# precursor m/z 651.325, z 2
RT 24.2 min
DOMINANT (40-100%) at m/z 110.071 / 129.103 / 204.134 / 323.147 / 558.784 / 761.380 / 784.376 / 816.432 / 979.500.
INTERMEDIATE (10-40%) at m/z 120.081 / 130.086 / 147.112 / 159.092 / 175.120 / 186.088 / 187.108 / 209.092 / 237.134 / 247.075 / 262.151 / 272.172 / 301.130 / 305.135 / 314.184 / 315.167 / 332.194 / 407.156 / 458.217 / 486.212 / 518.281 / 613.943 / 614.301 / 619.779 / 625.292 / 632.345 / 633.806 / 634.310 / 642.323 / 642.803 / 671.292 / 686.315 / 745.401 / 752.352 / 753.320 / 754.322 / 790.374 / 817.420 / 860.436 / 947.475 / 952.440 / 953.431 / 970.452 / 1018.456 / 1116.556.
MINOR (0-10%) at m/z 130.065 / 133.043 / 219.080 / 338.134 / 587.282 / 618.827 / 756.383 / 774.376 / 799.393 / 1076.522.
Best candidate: GQHYANIWQGK - secure
Mods: none; Elemental formula: C59H84N18O16; Matched intensity: 63%; Cleavages seen: 9 of 10; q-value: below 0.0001; Protein match: Formylglycine-generating enzyme (Sumf1, Q8R0F3); Protein positions: 252-262; Observed mass: 1300.635 Da; Order taken from the database: G1-Q2
Explained peaks:
imm. H: 110.07
y1-H2O+: 129.10
y1-NH3+: 130.09
y1+: 147.11
imm. W: 159.09
b2+: 186.09
y2-NH3+: 187.11
y2+: 204.13
int. HY: 301.13
b3-H2O+: 305.14
y3-H2O+: 314.18
y3-NH3+: 315.17
b3+: 323.15
y3+: 332.19
a4+: 458.22
b4+: 486.21
y9++: 558.78
y10-NH3++: 614.30
precursor-H2O++: 642.32
precursor-NH3++: 642.80
b6+: 671.29
y6+: 745.40
a7+: 756.38
b7+: 784.38
y7+: 816.43
b8-H2O+: 952.44
b8-NH3+: 953.43
b8+: 970.45
y8+: 979.50
y9+: 1116.56

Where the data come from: The origin of the sample is Mus musculus. Recorded for this sample: material: primary myoblasts; genotype: floxed control (Tnf flox); time: 2 days differentiation; extract: cytoplasmic protein fraction. The digest was prepared with trypsin. Fragment spectra were generated by HCD and measured on Orbitrap Exploris 480.